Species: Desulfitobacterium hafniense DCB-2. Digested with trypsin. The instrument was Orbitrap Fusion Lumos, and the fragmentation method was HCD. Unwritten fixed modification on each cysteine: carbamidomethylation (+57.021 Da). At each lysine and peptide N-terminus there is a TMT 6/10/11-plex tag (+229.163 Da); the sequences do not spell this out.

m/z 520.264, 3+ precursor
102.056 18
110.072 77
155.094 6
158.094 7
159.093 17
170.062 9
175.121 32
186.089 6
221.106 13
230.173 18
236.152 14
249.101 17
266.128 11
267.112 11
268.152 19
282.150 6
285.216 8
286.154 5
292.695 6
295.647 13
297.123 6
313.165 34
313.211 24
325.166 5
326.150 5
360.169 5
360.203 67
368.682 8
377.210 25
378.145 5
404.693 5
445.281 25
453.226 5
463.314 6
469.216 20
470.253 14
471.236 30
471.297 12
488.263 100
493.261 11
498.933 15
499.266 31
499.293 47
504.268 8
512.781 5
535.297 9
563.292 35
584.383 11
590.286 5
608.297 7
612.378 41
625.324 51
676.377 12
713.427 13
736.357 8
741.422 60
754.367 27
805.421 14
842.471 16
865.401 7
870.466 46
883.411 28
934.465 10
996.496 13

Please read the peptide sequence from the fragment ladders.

Precursor neutral mass is 1557.770 Da (m/z 520.264, charge state 3+).

y ladder from the C-terminus, baseline water + proton = 19.018:
y1 175.121: +156.103 = R
y3 360.203: +185.082 = a gap that fits A + N, or G + Q (order open)
y4 488.263: +128.060 = Q
y5 625.324: +137.061 = H
y6 754.367: +129.043 = E
y7 883.411: +129.044 = E
y8 996.496: +113.085 = L/I
Interval from the last y ion to the full peptide (MH+): 562.28 = a gap that fits M(+15.99) + W, after taking off the terminal +229.16 (order open)

Series: b; read from: N-terminus; start: a proton (1.007):
b1 377.210: +376.203 = M(+15.99) with the terminal +229.16
b2 563.292: +186.082 = W
b3 676.377: +113.085 = L/I
b4 805.421: +129.044 = E
b5 934.465: +129.044 = E

Sequence with mass gaps: M[Oxidation]WLEEHQ[185.082]R. L = Leu or Ile.

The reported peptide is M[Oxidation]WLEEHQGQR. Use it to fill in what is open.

185.082: GQ, 185.080 by calculation
Total: 1557.756 Da calculated, 1557.770 Da from the precursor.

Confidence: high, 99%
Fragment ions: 175.121 y1, 360.203 y3, 488.263 y4, 625.324 y5, 313.165 y5 2+, 754.367 y6, 883.411 y7, 996.496 y8, 377.210 b1, 563.292 b2, 676.377 b3, 805.421 b4, 934.465 b5, 158.094 y1-NH3, 286.154 y2-NH3, 470.253 y4-H2O, 471.236 y4-NH3, 608.297 y5-NH3, 736.357 y6-H2O, 368.682 y6-H2O 2+, 865.401 y7-H2O, 499.293 b2-CH4SO, 612.378 b3-CH4SO, 741.422 b4-CH4SO, 870.466 b5-CH4SO, 535.297 a2, 498.933 prec-CH4SO 3+, 186.089 int QG, 249.101 int EH-H2O, 266.128 int HQ, 267.112 int EH, 102.056 imm. E, 110.072 imm. H, 159.093 imm. W, 230.173 tag ion